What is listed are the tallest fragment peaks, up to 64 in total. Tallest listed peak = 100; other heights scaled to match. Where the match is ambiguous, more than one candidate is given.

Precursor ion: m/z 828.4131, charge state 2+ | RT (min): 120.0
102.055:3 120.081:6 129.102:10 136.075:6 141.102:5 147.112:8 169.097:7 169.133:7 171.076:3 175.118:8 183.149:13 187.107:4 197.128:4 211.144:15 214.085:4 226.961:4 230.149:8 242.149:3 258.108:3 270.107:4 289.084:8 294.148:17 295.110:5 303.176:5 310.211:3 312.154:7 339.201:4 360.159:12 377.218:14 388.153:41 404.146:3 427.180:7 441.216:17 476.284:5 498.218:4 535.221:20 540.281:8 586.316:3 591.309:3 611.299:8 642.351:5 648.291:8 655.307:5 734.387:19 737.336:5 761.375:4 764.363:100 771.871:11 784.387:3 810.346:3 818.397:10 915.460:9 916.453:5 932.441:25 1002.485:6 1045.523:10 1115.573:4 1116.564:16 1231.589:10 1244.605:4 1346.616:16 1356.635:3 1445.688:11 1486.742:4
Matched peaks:
m/z 175.118: y1
m/z 303.176: y2
m/z 648.291: y5
m/z 761.375: y6
m/z 818.397: y7
m/z 932.441: y8
m/z 1045.523: y9
m/z 1116.564: y10
m/z 1231.589: y11
m/z 1346.616: y12
m/z 1445.688: y13
m/z 771.871: y14++
m/z 211.144: b2
m/z 310.211: b3
m/z 611.299: b6
m/z 183.149: a2
m/z 312.154: int. PVD
m/z 427.180: int. PVDD
m/z 498.218: int. PVDDA
m/z 102.055: imm E
Possible peptides:
1) LPVDDAINGLSEEQR 99%
Modified residues: none; Molecular formula: C69H114N20O27; Bonds covered: 12 of 14; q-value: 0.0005; Protein: Isovaleryl-CoA dehydrogenase, mitochondrial (IVD, P26440); Residues: 36-50; Protein's organism: Homo sapiens; Termini: one end was not made by the enzyme

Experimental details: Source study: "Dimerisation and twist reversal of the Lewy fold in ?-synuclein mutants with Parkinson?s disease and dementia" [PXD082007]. The sample material stems from Homo sapiens. Sarkosyl-insoluble pellets dissolved in hexafluoroisopropanol, dried, reduced/alkylated in urea, digested with Lys-C then trypsin, desalted on C18/Poros R3 stage tips; label-free LC-MS/MS on Q Exactive Plus Orbitrap. Conditions of this sample: material: brain; extract: sarkosyl-insoluble fraction; clinical group: Parkinson's disease; method: label-free LC-MS/MS, Q Exactive Plus. Digested with trypsin. Fragmented using HCD.